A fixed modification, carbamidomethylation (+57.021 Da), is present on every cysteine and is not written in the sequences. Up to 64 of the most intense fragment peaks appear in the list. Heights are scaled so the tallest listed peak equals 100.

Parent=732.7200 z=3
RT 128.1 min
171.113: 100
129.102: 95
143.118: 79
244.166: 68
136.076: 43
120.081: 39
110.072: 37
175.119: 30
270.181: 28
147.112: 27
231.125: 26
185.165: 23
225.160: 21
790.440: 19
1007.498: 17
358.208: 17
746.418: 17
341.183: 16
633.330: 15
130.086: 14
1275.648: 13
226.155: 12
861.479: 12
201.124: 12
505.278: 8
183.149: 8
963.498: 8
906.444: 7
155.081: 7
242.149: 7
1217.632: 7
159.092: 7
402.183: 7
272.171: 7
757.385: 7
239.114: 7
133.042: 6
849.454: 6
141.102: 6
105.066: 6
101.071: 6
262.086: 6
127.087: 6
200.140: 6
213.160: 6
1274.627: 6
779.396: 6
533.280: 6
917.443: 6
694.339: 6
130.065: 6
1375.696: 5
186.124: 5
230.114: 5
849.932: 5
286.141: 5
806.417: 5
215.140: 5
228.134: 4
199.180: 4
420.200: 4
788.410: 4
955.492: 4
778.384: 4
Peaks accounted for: [(147.112, "y1"), (244.166, "y2"), (358.208, "y3"), (505.278, "y4"), (633.330, "y5"), (746.418, "y6"), (906.444, "y7"), (1007.498, "y8"), (1217.632, "y10"), (1375.696, "y12"), (963.498, "y17^2"), (171.113, "b2"), (270.181, "b3"), (129.102, "y1-18"), (130.086, "y1-17"), (226.155, "y2-18"), (341.183, "y3-17"), (143.118, "a2"), (127.087, "internal GP-28"), (155.081, "internal GP"), (185.165, "internal VL-28"), (186.124, "internal GK"), (213.160, "internal VL"), (215.140, "internal IT"), (239.114, "internal HT"), (242.149, "internal LQ"), (262.086, "internal TC"), (286.141, "internal LDG"), (402.183, "internal CLQ"), (101.071, "immonium Q"), (110.072, "immonium H"), (120.081, "immonium F"), (133.042, "immonium C(cam)")]
First choice: VAVLDGKHTGPITCLQFNPK selected as M+1
Reliability: 0.90
Mods: only the fixed ones | Calculated mass: 2194.1569 Da | Backbone bonds with an ion: 12 of 19 | Organism: Homo sapiens | Precursor neutral mass: 2195.138 Da (M+1 peak) | Residues the ladder does not order: V1-A2, L4-H8, T9-G10, P11-I12

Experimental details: The sample comes from Homo sapiens. Sample conditions: material: peripheral blood mononuclear cells; treatment: untreated control; extract: nuclear proteins; method: Q Exactive LC-MS/MS. Proteins were proteolysed with trypsin. The technique used to fragment the peptides was HCD.